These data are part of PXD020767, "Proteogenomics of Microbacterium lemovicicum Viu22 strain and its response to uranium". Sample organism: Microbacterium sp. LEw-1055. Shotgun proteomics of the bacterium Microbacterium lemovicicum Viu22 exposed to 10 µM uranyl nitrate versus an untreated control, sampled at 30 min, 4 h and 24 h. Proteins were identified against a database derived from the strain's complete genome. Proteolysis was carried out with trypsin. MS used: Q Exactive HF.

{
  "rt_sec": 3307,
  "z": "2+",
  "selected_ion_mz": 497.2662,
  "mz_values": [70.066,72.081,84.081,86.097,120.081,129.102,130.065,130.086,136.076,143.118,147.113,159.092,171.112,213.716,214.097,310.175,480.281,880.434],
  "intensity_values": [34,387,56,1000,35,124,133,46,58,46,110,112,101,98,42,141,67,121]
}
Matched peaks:
- y1, 147.113
- y2, 310.175
- y4, 480.281
- y8, 880.434
- b2, 171.112
- y1-H2O, 129.102
- y1-NH3, 130.086
- a2, 143.118
- V immonium, 72.081
- K-NH3 immonium, 84.081
- L/I immonium, 86.097
- Y immonium, 136.076
Suggested sequence: LGVEDGLYK (prob. 0.99)
PTMs: none; Elemental formula: C45H72N10O15; Monoisotopic mass: 992.5179 Da; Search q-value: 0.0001; Neutral mass: 992.518 Da